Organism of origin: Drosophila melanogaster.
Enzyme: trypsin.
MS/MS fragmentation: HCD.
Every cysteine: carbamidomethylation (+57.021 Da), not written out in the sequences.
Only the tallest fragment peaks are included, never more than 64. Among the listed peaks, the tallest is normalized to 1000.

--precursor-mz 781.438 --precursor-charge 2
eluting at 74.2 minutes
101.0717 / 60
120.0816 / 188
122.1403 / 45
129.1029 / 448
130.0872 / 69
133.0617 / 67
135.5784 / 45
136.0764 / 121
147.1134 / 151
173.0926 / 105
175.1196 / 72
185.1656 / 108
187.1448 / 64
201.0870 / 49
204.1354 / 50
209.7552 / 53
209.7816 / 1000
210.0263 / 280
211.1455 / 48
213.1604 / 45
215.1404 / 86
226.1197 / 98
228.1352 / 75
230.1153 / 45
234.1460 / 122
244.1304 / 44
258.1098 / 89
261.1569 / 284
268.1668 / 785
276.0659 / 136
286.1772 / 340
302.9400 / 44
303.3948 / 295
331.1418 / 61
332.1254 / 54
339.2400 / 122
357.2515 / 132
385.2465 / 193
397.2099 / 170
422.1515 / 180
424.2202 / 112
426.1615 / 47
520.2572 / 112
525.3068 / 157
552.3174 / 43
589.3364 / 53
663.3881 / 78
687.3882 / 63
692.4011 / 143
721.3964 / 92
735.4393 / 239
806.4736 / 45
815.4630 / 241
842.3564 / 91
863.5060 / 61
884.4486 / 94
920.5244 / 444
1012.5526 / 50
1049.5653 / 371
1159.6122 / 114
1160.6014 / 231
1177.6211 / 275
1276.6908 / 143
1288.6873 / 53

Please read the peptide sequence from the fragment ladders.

The precursor at m/z 781.438, charge 2+, has a neutral mass of 1560.861 Da.

The y ions, taken from the C-terminus, build up from water plus a proton (19.018):
y1 147.1134: +128.0956 = K
y2 234.1460: +87.0326 = S
y3 397.2099: +163.0639 = Y
y4 525.3068: +128.0969 = K
y6 735.4393: +210.1325 = tentatively L/I + P, order unknown
y7 806.4736: +71.0343 = A
y8 863.5060: +57.0324 = G
y9 920.5244: +57.0184 = G
y10 1049.5653: +129.0409 = E
y11 1177.6211: +128.0558 = Q
y12 1276.6908: +99.0697 = V
From the end of the y ladder to the whole peptide (MH+): 285.18 = a gap that this step does not resolve

Beginning at a proton (1.007), read the b ions from the N-terminus:
b2 173.0926: +172.0853 = tentatively A + T, order unknown
b3 286.1772: +113.0846 = L/I
b4 385.2465: +99.0693 = V

So far the sequence reads [172.0853 Da]LVQEGGA[210.1325 Da]KYSK, with masses in place of the unread parts. Read L as L or I.

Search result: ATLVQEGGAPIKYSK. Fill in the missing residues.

The gap of 172.0853 is AT, calculated 172.085.
The gap of 210.1325 is PI, calculated 210.137.
Peptide mass: 1560.851 Da (calculated).

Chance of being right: 0.99
Assignments: 147.1134 y1; 234.1460 y2; 397.2099 y3; 525.3068 y4; 735.4393 y6; 806.4736 y7; 863.5060 y8; 920.5244 y9; 1049.5653 y10; 1177.6211 y11; 1276.6908 y12; 173.0926 b2; 286.1772 b3; 385.2465 b4; 129.1029 y1-H2O; 130.0872 y1-NH3; 1159.6122 y11-H2O; 1160.6014 y11-NH3; 268.1668 b3-H2O; 357.2515 a4; 185.1656 internal LV-CO; 187.1448 internal TL-CO; 211.1455 internal PI; 213.1604 internal LV; 215.1404 internal TL; 226.1197 internal GAP; 228.1352 internal VQ; 230.1153 internal QE-CO; 258.1098 internal QE; 339.2400 internal PIK; 589.3364 internal PIKYS; 101.0717 imm(Q); 136.0764 imm(Y)